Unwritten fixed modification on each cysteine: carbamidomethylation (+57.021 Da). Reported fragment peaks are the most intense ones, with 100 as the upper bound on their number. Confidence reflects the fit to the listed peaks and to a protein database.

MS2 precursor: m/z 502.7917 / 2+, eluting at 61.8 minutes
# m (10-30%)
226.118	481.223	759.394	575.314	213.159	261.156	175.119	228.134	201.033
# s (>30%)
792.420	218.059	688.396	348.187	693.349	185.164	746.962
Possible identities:
1) LVVAGPAEVK + a sodium ion in place of a proton (+21.982 Da) (site open)	0.40
2) VIVEEFLR	0.30
3) anything else	0.30
Interpreted peaks, assuming the first: a(2) = 185.164, b(2) = 213.159, int(AGP) = 226.118, int(VAG) = 228.134, y(7) = 693.349, b(8) = 759.394, y(8) = 792.420

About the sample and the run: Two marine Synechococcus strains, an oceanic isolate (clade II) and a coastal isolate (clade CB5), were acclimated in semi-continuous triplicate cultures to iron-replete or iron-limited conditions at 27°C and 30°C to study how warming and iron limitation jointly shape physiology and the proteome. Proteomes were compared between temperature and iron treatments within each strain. Sample conditions: organism: Synechococcus sp; material: cells; medium: Aquil synthetic seawater. The protein sample was treated with trypsin for digestion. For these measurements the instrument was Q Exactive.